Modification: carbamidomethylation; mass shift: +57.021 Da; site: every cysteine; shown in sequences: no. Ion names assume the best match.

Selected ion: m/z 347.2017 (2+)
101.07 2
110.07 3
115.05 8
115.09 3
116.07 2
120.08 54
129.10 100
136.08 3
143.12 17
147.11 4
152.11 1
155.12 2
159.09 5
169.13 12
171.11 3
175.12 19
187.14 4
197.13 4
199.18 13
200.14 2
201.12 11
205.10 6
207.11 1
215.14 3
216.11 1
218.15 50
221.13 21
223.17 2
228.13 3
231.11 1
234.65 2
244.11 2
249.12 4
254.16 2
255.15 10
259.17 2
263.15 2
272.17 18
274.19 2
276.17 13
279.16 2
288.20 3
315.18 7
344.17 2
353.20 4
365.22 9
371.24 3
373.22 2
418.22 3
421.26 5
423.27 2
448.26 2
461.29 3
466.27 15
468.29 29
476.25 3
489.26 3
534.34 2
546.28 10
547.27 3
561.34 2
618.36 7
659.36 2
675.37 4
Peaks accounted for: 120.08 = immonium F; 218.15 = y2; 466.27 = y4; 201.12 = y2-NH3; 365.22 = y3; 115.05 = b2; 618.36 = y6-H2O; 228.13 = b3; 476.25 = b5; 448.26 = y4-H2O; 200.14 = a3; 561.34 = y5-H2O
Suggested sequence: GGLTFKA - very high
Modified residues: none | Formula: C32H52N8O9 | Calculated mass: 692.3857 Da | Cleavages seen: 4 of 6 | Protein: Chaperone protein ClpB (clpB, A0AA87TF51) | Residues: 852-858 | Measured neutral mass: 692.389 Da

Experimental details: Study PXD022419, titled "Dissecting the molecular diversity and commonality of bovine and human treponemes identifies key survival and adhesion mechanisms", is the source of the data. Recorded for this sample: material: cell pellet. Digestion of the proteins employed trypsin. The instrument in this experiment was Q Exactive.